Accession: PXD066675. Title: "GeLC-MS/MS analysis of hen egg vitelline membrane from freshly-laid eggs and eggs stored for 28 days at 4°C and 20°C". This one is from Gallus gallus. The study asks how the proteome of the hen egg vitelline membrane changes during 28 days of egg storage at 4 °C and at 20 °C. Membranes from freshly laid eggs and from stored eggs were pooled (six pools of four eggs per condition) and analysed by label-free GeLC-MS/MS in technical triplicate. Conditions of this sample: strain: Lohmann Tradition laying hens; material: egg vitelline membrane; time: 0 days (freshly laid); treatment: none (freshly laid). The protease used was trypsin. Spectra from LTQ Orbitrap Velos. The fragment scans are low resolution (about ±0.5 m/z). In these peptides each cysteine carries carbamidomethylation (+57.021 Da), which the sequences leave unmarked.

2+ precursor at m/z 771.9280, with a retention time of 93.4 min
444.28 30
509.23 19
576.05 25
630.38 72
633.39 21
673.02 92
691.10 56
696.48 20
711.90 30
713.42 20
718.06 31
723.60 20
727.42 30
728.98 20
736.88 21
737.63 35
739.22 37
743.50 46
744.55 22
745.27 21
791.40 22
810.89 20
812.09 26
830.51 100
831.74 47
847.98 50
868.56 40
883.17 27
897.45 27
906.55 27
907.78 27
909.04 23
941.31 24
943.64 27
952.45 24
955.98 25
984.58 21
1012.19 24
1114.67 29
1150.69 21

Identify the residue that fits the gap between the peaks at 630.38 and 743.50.
A residue mass of 113.08, that of leucine or isoleucine (L/I), matches the observed gap of 113.12.

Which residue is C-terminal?
R = arginine.

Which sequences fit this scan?
#1 VVTEGNLSLGELVGR, 0.99

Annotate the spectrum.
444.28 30 y4
509.23 19 none
576.05 25 none
630.38 72 y6
633.39 21 none
673.02 92 y13^2+
691.10 56 none
696.48 20 b7-NH3
711.90 30 none
713.42 20 b7
718.06 31 none
723.60 20 none
727.42 30 none
728.98 20 none
736.88 21 none
737.63 35 none
739.22 37 none
743.50 46 y7
744.55 22 y7 isotope
745.27 21 none
791.40 22 none
810.89 20 none
812.09 26 none
830.51 100 y8
831.74 47 none
847.98 50 none
868.56 40 none
883.17 27 none
897.45 27 none
906.55 27 none
907.78 27 none
909.04 23 none
941.31 24 none
943.64 27 y9
952.45 24 b10-H2O
955.98 25 none
984.58 21 none
1012.19 24 none
1114.67 29 y11
1150.69 21 none